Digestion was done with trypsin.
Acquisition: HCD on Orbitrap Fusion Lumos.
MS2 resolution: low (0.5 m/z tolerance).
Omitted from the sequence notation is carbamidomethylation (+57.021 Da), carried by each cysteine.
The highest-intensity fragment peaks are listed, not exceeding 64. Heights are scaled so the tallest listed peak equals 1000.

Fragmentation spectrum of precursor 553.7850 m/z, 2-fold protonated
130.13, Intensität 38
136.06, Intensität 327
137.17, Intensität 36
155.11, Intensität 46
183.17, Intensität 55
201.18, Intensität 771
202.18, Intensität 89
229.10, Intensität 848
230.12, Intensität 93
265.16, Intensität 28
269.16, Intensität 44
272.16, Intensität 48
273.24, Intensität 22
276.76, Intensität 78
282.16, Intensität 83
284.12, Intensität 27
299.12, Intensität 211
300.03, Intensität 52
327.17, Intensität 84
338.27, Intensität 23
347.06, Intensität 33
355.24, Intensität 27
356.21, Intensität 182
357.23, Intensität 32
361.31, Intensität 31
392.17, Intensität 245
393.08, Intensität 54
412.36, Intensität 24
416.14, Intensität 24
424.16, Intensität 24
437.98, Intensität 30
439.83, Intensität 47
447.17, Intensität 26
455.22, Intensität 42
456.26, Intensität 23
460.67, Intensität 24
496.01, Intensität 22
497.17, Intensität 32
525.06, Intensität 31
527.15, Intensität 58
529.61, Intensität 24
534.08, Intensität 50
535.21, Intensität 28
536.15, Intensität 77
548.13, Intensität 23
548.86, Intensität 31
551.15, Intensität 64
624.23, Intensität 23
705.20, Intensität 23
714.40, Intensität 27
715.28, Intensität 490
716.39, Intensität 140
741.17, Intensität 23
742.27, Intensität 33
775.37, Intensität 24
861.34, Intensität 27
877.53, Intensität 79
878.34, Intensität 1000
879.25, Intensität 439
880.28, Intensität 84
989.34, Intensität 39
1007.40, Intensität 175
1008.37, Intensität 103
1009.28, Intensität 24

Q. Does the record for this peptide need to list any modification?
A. Yes. Modification entry: a heavy SILAC label on K10.

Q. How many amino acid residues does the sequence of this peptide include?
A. 10 residues long.

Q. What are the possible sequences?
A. VEYYPVSGGK[Label:13C(6)15N(2)]
ID confidence: 99%

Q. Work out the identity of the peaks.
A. y1 (155.11), y3 (269.16), y4 (356.21), y5 (455.22), y7 (715.28), y8 (878.34), y9 (1007.40), b2 (229.10), b3 (392.17), y8-NH3 (861.34), y9-H2O (989.34), a2 (201.18), a4 (527.15), immonium Y (136.06), y4 13C (357.23), b3 13C (393.08), y7 13C (716.39), y8 13C (879.25), y9 13C (1008.37)

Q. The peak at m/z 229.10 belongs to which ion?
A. The peak at m/z 229.10 belongs to b2, i.e. the first 2 residues (VE), charge 1+.

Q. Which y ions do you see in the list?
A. y1, y3, y4, y5, y7, y8 and y9.

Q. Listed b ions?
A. b2 and b3.